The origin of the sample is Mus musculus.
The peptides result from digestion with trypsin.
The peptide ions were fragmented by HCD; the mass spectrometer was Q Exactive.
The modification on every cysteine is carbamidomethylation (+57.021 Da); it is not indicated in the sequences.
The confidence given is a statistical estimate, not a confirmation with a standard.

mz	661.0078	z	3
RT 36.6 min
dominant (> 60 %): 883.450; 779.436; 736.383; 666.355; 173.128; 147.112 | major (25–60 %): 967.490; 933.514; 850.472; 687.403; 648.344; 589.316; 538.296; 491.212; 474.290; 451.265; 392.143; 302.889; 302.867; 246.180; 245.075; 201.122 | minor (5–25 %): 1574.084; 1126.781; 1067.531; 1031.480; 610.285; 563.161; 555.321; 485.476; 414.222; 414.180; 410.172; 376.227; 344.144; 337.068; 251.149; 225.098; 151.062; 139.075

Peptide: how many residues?
It contains 17 residues.

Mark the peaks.
883.450 -> y7+ | 736.383 -> y6+ | 779.436 -> b7+ | 173.128 -> y3++ | 666.355 -> b6+ | 147.112 -> y1+ | 589.316 -> y5+ | 850.472 -> b8+ | 933.514 -> b9-H2O+ | 451.265 -> b4+ | 648.344 -> b6-H2O+ | 246.180 -> y2+ | 392.143 -> int(FDE) | 474.290 -> y4+ | 491.212 -> int(FDEV) | 201.122 -> b2+ | 245.075 -> int(DE) | 538.296 -> b5+ | 410.172 -> int(FFD) | 344.144 -> int(DEV) | 1067.531 -> y9-CH4SO+ | 225.098 -> int(HS) | 251.149 -> int(LH)

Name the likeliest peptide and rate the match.
SLLHSQLATM[Oxidation]FFDEVVK
Estimated confidence: secure
Other candidates: none